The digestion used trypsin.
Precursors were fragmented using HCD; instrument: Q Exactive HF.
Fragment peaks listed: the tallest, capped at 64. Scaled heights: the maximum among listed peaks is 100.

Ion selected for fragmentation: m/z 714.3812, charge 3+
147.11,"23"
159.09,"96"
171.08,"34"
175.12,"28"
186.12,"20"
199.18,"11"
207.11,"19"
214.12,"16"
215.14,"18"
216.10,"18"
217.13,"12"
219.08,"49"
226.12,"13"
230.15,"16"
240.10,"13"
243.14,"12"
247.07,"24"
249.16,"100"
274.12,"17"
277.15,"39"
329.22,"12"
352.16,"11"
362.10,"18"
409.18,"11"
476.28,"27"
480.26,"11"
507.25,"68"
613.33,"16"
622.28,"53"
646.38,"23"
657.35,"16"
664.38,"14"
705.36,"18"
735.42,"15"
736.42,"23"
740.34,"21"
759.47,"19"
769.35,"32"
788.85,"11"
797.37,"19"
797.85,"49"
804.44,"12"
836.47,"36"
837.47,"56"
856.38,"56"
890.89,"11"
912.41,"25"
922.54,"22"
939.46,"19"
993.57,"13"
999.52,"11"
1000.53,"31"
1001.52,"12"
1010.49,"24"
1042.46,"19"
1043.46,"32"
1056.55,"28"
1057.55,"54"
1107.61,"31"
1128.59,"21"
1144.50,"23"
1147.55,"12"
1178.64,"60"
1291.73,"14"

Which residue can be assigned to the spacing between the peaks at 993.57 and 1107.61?
The step is 114.04; asparagine (N) has residue mass 114.04 and matches it.

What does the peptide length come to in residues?
It contains 18 residues.

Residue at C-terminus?
K (lysine).

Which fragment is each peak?
y1+ at 147.11 | y5+ at 646.38 | y6+ at 759.47 | y7+ at 922.54 | y8+ at 993.57 | y9+ at 1107.61 | y10+ at 1178.64 | y11+ at 1291.73 | y14++ at 804.44 | b2+ at 277.15 | a2+ at 249.16

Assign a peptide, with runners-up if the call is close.
- YLEQTNTIANAYLEELKK 0.90

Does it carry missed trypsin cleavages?
missed=1; after K17.

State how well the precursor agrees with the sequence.
Computed m/z 714.3757, giving +7.7 ppm error.

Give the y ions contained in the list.
y1, y5, y6, y7, y8, y9, y10, y11 and y14.

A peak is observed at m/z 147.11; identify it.
The peak at m/z 147.11 is assigned to y1+, which represents the last residue (K), charge 1+.